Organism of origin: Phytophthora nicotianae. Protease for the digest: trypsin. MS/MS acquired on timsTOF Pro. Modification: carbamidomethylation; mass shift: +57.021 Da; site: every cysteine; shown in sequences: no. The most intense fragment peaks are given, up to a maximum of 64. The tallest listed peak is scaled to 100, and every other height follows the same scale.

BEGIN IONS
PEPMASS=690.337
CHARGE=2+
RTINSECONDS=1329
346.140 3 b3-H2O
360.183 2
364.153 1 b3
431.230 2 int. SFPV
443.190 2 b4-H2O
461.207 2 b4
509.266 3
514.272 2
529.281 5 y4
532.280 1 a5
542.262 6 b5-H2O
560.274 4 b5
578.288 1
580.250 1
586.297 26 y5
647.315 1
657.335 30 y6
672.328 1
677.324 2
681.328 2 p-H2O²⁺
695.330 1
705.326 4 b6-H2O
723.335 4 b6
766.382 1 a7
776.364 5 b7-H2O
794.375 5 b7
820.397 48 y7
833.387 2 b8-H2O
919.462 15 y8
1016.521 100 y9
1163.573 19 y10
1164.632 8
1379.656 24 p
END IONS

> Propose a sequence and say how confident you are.
#1 ESFPVYAGPEQR | 99%

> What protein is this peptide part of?
Electron transfer flavoprotein-ubiquinone oxidoreductase (L914_13662, W2IK50), residues 540 to 551; it is shared, with other genes numbering 2.

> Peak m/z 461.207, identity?
m/z 461.207 is due to b4, that is, the first 4 residues (ESFP), charge 1+.

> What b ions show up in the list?
b3, b4, b5, b6 and b7.

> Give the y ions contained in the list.
y4, y5, y6, y7, y8, y9 and y10.